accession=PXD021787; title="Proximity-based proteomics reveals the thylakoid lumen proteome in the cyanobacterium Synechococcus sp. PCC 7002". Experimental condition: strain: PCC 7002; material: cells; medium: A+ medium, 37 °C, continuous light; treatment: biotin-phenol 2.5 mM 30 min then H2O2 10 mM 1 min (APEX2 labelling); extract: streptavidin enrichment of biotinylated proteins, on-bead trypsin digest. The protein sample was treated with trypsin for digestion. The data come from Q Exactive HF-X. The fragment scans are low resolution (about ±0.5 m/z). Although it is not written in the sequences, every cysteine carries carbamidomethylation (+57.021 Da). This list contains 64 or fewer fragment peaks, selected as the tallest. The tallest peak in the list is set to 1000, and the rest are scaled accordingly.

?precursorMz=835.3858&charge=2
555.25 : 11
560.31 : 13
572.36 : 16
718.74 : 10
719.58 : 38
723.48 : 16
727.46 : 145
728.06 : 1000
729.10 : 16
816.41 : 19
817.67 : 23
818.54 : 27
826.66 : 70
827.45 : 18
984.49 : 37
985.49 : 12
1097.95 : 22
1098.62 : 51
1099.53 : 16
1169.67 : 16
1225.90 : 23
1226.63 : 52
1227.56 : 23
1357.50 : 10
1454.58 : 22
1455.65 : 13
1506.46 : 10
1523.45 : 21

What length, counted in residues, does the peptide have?
It contains 15 residues.

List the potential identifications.
1) TNPMGANFNYQDAVK - high

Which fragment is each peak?
- 555.25: b6-NH3
- 560.31: y5
- 723.48: y6
- 728.06: y13++
- 826.66: precursor-H2O++
- 984.49: y8
- 985.49: y8 M+1
- 1098.62: y9
- 1099.53: y9 M+1
- 1226.63: y11
- 1227.56: y11 M+1
- 1454.58: y13
- 1455.65: y13 M+1

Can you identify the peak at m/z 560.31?
Identity of m/z 560.31: y5 - the last 5 residues (QDAVK), charge 1+.

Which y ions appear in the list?
y5, y6, y8, y9, y11 and y13.

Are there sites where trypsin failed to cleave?
Missed sites: 0.

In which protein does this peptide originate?
Catalase-peroxidase (katG, B1XK45, Picosynechococcus sp.), residues 47 to 61.